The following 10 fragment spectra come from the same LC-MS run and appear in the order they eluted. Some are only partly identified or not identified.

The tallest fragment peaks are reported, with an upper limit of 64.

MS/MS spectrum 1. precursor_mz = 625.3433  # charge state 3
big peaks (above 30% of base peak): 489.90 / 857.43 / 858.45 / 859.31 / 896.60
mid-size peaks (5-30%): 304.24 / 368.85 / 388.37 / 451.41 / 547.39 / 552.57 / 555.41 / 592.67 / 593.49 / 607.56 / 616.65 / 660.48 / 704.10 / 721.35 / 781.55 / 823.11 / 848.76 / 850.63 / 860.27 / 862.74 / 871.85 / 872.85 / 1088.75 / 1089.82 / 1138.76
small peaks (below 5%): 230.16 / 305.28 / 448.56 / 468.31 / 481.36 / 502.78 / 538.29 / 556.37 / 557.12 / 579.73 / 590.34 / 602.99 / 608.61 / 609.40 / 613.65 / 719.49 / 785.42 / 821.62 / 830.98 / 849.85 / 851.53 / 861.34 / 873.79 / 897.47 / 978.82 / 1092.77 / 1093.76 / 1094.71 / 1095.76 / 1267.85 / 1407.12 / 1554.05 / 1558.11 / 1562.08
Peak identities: [(451.41, "y(1) +K[TMTpro]"), (607.56, "y(2) +R"), (368.85, "y(3)^2 +E"), (978.82, "y(5) +LE"), (489.90, "y(5)^2"), (547.39, "y(6)^2 +D"), (660.48, "y(8)^2 +PE"), (468.31, "b(1) +[TMTpro]-Y"), (555.41, "b(2) +S"), (781.55, "b(4) +PE"), (896.60, "b(5) +D"), (1138.76, "b(7) +LE"), (1267.85, "b(8) +E"), (602.99, "y(7)-H2O^2"), (556.37, "b(2) M+1"), (897.47, "b(5) M+1")]
Rank 1: [TMTpro]-YSPEDLEERK[TMTpro] (99%)

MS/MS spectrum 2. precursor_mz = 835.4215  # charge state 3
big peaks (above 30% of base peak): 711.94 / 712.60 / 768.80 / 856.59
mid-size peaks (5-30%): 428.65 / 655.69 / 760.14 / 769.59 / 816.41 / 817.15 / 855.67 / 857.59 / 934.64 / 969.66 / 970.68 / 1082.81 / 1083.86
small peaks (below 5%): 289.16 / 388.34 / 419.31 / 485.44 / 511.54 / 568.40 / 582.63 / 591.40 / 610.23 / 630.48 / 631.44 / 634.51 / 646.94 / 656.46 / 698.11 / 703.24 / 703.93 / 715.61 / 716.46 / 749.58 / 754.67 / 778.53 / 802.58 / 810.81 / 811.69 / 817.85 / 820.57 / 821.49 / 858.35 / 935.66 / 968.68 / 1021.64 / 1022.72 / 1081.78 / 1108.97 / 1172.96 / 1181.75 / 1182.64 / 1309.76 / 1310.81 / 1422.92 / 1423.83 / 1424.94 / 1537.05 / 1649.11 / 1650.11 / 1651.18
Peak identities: [(388.34, "y(3) +VNR"), (856.59, "y(7)"), (969.66, "y(8) +I"), (485.44, "y(8)^2"), (1082.81, "y(9) +I"), (634.51, "b(3) +[TMTpro]-NTN"), (749.58, "b(4) +D"), (820.57, "b(5) +A"), (934.64, "b(6) +N"), (1021.64, "b(7) +S"), (1181.75, "b(8) +C[Carbamidomethyl]"), (1309.76, "b(9) +Q"), (655.69, "b(9)^2"), (711.94, "b(10)^2 +I"), (768.80, "b(11)^2 +I"), (1108.97, "b(17)^2"), (802.58, "b(5)-H2O"), (821.49, "b(5) M+1"), (857.59, "y(7) M+1"), (935.66, "b(6) M+1"), (970.68, "y(8) M+1"), (1022.72, "b(7) M+1"), (1083.86, "y(9) M+1"), (1182.64, "b(8) M+1")]
Rank 1: [TMTpro]-NTNDANSC[Carbamidomethyl]QIIIPQN[Deamidated]QVNR (55%); else [TMTpro]-NTNDANSC[Carbamidomethyl]QIIIPQ[Deamidated]NQVNR (20%); else [TMTpro]-NTNDANSC[Carbamidomethyl]QIIIPQNQ[Deamidated]VNR (20%)

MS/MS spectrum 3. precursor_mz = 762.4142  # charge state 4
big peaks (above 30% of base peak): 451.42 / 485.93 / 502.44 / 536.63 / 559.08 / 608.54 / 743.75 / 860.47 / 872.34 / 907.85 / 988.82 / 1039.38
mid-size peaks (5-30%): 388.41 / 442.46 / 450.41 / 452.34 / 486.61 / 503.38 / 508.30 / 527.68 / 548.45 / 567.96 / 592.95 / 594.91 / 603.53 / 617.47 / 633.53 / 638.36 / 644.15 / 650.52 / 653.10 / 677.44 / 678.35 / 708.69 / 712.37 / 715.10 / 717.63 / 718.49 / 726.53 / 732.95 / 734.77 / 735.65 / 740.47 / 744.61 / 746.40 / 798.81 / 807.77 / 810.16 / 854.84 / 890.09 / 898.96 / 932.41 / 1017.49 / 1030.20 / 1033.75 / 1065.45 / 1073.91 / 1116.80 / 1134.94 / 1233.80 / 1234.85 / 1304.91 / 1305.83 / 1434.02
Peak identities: [(451.42, "y(1) +K[TMTpro]"), (442.46, "y(2)^2 +K[TMTpro]"), (485.93, "y(3)^2 +S"), (536.63, "y(4)^2 +T"), (592.95, "y(5)^2 +I"), (650.52, "y(6)^2 +D"), (715.10, "y(7)^2 +E"), (743.75, "y(8)^2 +G"), (807.77, "y(9)^2 +Q"), (872.34, "y(10)^2 +E"), (907.85, "y(11)^2 +A"), (548.45, "b(2) +[TMTpro]-NE"), (677.44, "b(3) +E"), (1233.80, "b(9)"), (617.47, "b(9)^2"), (653.10, "b(10)^2 +A"), (717.63, "b(11)^2 +E"), (810.16, "b(13)^2 +QG"), (932.41, "b(15)^2 +ED"), (988.82, "b(16)^2 +I"), (1039.38, "b(17)^2 +T"), (746.40, "b(4)-H2O"), (1030.20, "b(17)-H2O^2"), (452.34, "y(1) M+1"), (1234.85, "b(9) M+1")]
Rank 1: [TMTpro]-NEESPTATVAEQGEDITSK[TMTpro]K[TMTpro] (99%)

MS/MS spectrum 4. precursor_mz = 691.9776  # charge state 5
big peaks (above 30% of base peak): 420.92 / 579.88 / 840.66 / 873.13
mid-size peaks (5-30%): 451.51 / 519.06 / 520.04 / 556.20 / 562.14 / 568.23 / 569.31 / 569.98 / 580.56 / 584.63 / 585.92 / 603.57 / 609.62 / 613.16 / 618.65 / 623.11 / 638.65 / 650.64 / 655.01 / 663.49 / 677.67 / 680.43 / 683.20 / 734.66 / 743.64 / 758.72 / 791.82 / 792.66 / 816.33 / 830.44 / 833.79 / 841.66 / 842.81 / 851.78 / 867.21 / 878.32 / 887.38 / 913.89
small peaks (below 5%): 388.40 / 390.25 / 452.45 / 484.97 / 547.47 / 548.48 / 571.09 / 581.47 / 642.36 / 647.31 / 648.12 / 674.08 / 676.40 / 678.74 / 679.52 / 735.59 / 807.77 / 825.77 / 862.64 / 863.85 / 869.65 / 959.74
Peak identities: [(451.51, "y(1) +K[TMTpro]"), (580.56, "y(2) +E"), (743.64, "y(3) +Y"), (840.66, "y(4) +P"), (420.92, "y(4)^2"), (816.33, "y(8)^2"), (851.78, "y(9)^2 +A"), (887.38, "y(10)^2 +A"), (584.63, "b(5)^2"), (677.67, "b(6)^2 +W"), (830.44, "b(14)^3"), (873.13, "b(15)^3 +Q"), (842.81, "b(9)^2 or y(9)-H2O^2"), (878.32, "b(10)^2 or y(10)-H2O^2"), (452.45, "y(1) M+1"), (581.47, "y(2) M+1"), (841.66, "y(4) M+1")]
Rank 1: [TMTpro]-K[TMTpro]LGEMWN[Deamidated]NTAADDK[TMTpro]QPYEK[TMTpro] (35%); else [TMTpro]-K[TMTpro]LGEMWNN[Deamidated]TAADDK[TMTpro]QPYEK[TMTpro] (30%); else [TMTpro]-K[TMTpro]LGEMWNNTAADDK[TMTpro]Q[Deamidated]PYEK[TMTpro] (20%)

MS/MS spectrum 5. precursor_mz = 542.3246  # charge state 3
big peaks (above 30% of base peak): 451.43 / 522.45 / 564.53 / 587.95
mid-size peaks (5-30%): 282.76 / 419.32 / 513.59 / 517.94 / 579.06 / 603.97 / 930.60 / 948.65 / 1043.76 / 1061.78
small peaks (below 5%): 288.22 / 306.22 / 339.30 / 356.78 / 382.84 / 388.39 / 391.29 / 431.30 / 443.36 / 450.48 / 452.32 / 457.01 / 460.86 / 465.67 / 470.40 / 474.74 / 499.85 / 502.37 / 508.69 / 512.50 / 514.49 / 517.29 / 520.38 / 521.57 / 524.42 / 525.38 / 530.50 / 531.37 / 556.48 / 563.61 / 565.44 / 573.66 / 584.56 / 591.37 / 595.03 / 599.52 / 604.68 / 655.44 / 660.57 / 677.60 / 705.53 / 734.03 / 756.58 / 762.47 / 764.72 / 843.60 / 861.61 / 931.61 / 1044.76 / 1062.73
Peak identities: [(451.43, "y(1) +K[TMTpro]"), (564.53, "y(2) +L"), (282.76, "y(2)^2"), (764.72, "y(4) +SL"), (382.84, "y(4)^2"), (460.86, "y(6)^2 +GV"), (517.94, "y(7)^2 +N"), (603.97, "y(9)^2 +TA"), (734.03, "y(11)^2 +FI"), (419.32, "b(4)"), (520.38, "b(5) +T"), (591.37, "b(6) +A"), (705.53, "b(7) +N"), (861.61, "b(9) +GV"), (431.30, "b(9)^2"), (948.65, "b(10) +S"), (1061.78, "b(11) +L"), (531.37, "b(11)^2"), (587.95, "b(12)^2 +L"), (595.03, "y(9)-H2O^2"), (288.22, "b(3)-H2O"), (930.60, "b(10)-H2O"), (1043.76, "b(11)-H2O"), (522.45, "b(11)-H2O^2"), (579.06, "b(12)-H2O^2"), (391.29, "a(4)"), (452.32, "y(1) M+1"), (521.57, "b(5) M+1"), (565.44, "y(2) M+1"), (1044.76, "b(11)-H2O M+1"), (1062.73, "b(11) M+1")]
Rank 1: ASFITANGVSLLK[TMTpro] (99%)

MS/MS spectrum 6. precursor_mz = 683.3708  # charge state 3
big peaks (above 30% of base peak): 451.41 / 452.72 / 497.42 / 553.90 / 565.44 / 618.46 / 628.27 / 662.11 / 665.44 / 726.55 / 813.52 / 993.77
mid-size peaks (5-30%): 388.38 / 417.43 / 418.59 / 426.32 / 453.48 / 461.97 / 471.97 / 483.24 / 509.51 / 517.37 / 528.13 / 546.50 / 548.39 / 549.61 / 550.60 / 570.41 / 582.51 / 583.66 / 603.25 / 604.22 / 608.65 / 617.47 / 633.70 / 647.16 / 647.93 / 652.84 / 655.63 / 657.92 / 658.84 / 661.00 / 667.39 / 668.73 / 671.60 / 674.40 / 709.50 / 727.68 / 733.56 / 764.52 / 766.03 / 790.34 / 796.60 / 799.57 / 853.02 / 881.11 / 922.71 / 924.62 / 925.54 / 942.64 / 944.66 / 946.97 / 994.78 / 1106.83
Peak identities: [(451.41, "y(1) +K[TMTpro]"), (726.55, "y(3) +C[Carbamidomethyl]N[Deamidated]"), (813.52, "y(4) +S"), (942.64, "y(5) +E"), (471.97, "y(5)^2"), (546.50, "b(2) +[TMTpro]-LQ"), (617.47, "b(3) +A"), (764.52, "b(4) +F"), (922.71, "b(6) +SA"), (461.97, "b(6)^2"), (993.77, "b(7) +A"), (497.42, "b(7)^2"), (1106.83, "b(8) +I"), (553.90, "b(8)^2"), (618.46, "b(9)^2 +E"), (662.11, "b(10)^2 +S"), (799.57, "b(12)^2 +C[Carbamidomethyl]N[Deamidated]"), (709.50, "y(3)-NH3"), (924.62, "y(5)-H2O"), (727.68, "y(3) M+1"), (994.78, "b(7) M+1")]
Rank 1: [TMTpro]-LQAFSAAIESC[Carbamidomethyl]N[Deamidated]K[TMTpro] (98%)

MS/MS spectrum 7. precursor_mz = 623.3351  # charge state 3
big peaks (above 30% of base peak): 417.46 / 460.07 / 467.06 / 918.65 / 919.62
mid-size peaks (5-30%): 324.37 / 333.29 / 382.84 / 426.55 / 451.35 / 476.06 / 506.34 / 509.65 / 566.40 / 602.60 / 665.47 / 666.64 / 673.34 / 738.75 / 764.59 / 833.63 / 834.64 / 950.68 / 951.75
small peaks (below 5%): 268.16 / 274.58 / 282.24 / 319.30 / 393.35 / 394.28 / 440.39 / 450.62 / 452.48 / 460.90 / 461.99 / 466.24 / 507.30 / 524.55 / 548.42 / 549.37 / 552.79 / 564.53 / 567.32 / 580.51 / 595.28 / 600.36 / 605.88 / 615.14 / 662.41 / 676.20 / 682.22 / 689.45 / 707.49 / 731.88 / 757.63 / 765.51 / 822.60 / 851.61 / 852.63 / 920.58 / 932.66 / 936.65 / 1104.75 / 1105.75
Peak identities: [(393.35, "y(2) +W[Dioxidation]R"), (506.34, "y(3) +L"), (918.65, "y(7)"), (460.07, "y(7)^2"), (1104.75, "y(9) +SV"), (602.60, "y(10)^2 +V"), (566.40, "b(2) +[TMTpro]-C[Carbamidomethyl]T"), (665.47, "b(3) +V"), (333.29, "b(3)^2"), (764.59, "b(4) +V"), (382.84, "b(4)^2"), (851.61, "b(5) +S"), (426.55, "b(5)^2"), (950.68, "b(6) +V"), (476.06, "b(6)^2"), (524.55, "b(7)^2 +P"), (682.22, "b(10)^2 +DSL"), (738.75, "b(11)^2 +L"), (548.42, "b(2)-H2O"), (833.63, "b(5)-H2O"), (467.06, "b(6)-H2O^2"), (507.30, "y(3) M+1"), (567.32, "b(2) M+1"), (666.64, "b(3) M+1"), (765.51, "b(4) M+1"), (834.64, "b(5)-H2O M+1"), (852.63, "b(5) M+1"), (951.75, "b(6) M+1")]
Rank 1: [TMTpro]-C[Carbamidomethyl]TVVSVPDSLLW[Dioxidation]R (90%)

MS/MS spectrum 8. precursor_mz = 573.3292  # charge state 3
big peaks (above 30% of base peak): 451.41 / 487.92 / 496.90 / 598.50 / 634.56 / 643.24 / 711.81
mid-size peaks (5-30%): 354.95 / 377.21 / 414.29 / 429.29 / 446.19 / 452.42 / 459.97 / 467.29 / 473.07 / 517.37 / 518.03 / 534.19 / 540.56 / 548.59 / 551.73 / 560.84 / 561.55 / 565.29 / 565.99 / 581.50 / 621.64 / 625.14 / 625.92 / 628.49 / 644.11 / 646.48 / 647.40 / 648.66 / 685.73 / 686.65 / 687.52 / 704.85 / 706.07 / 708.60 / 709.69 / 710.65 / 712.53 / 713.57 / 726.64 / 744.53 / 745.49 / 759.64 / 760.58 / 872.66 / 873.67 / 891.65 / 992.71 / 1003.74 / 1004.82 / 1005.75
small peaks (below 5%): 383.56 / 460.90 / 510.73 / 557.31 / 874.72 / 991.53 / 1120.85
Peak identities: [(451.41, "y(1) +K[TMTpro]"), (598.50, "y(2) +F"), (726.64, "y(3) +Q"), (414.29, "y(4)^2 +T"), (487.92, "y(5)^2 +F"), (744.53, "b(3) +[TMTpro]-YLY"), (891.65, "b(4) +F"), (446.19, "b(4)^2"), (992.71, "b(5) +T"), (496.90, "b(5)^2"), (634.56, "b(7)^2 +QF"), (708.60, "y(3)-H2O"), (452.42, "y(1) M+1"), (745.49, "b(3) M+1")]
Rank 1: [TMTpro]-YLYFTQFK[TMTpro] (99%)

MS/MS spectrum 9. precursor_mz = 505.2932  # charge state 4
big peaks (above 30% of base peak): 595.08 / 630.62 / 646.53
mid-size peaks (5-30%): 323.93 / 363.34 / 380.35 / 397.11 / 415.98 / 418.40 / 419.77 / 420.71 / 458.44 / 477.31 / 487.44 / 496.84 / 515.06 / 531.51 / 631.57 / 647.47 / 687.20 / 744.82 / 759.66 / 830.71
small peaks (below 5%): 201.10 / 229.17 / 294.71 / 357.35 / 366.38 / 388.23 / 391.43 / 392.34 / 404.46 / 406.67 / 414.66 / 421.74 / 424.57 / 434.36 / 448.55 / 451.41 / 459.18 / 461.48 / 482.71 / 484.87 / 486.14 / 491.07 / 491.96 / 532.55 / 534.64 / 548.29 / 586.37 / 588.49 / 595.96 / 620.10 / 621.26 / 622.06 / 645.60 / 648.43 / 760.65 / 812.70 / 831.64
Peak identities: [(451.41, "y(1) +K[TMTpro]"), (588.49, "y(2) +H"), (363.34, "y(3)^2 +H"), (515.06, "y(5)^2 +W[Trp->Kynurenin]I"), (595.08, "y(6)^2 +C[Carbamidomethyl]"), (397.11, "y(6)^3"), (630.62, "y(7)^2 +A"), (420.71, "y(7)^3"), (687.20, "y(8)^2 +I"), (458.44, "y(8)^3"), (744.82, "y(9)^2 +D"), (496.84, "y(9)^3"), (418.40, "b(1) +[TMTpro]-L"), (531.51, "b(2) +L"), (646.53, "b(3) +D"), (759.66, "b(4) +I"), (380.35, "b(4)^2"), (830.71, "b(5) +A"), (415.98, "b(5)^2"), (434.36, "y(1)-NH3"), (532.55, "b(2) M+1"), (760.65, "b(4) M+1"), (831.64, "b(5) M+1")]
Rank 1: [TMTpro]-LLDIAC[Carbamidomethyl]W[Trp->Kynurenin]IHHK[TMTpro] (90%)

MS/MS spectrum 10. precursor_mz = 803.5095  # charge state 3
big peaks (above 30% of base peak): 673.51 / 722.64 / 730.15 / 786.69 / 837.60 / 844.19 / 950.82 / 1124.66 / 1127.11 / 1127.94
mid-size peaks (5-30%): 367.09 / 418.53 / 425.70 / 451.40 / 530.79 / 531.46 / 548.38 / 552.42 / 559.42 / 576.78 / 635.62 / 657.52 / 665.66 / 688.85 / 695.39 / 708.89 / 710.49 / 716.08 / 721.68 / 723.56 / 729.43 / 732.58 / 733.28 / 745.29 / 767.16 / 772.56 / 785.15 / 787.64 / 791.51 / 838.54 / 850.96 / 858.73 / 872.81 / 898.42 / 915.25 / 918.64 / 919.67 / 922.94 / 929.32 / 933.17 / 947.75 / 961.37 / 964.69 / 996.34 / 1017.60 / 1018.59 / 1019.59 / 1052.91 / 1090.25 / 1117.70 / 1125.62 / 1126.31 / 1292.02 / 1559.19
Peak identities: [(451.40, "y(1) +K[TMTpro]"), (552.42, "y(2) +T"), (665.66, "y(3) +L"), (722.64, "y(4) +G"), (837.60, "y(5) +N[Deamidated]"), (950.82, "y(6) +L"), (1292.02, "y(9) +PML"), (1559.19, "y(12) +PLG"), (996.34, "y(13)^2 +K[TMTpro]"), (418.53, "b(1) +[TMTpro]-I"), (947.75, "b(3) +K[TMTpro]P"), (673.51, "b(7)^2"), (730.15, "b(8)^2 +L"), (786.69, "b(9)^2 +L"), (844.19, "b(10)^2 +N[Deamidated]"), (872.81, "b(11)^2 +G"), (929.32, "b(12)^2 +L"), (919.67, "a(3)"), (723.56, "y(4) M+1"), (838.54, "y(5) M+1")]
Rank 1: [TMTpro]-IK[TMTpro]PLGPMLLN[Deamidated]GLTK[TMTpro] (99%)

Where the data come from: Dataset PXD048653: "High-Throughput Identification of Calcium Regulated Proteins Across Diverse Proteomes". Derived from Homo sapiens. Sample details: strain: HEK293T; material: cell lysate, soluble fraction after heating; treatment: thermal gradient 42-62 °C (PISA). Protein digestion was performed with trypsin. The mass spectrometer used was Orbitrap Eclipse, with CID as the fragmentation method. The fragment scans are low resolution (about ±0.5 m/z).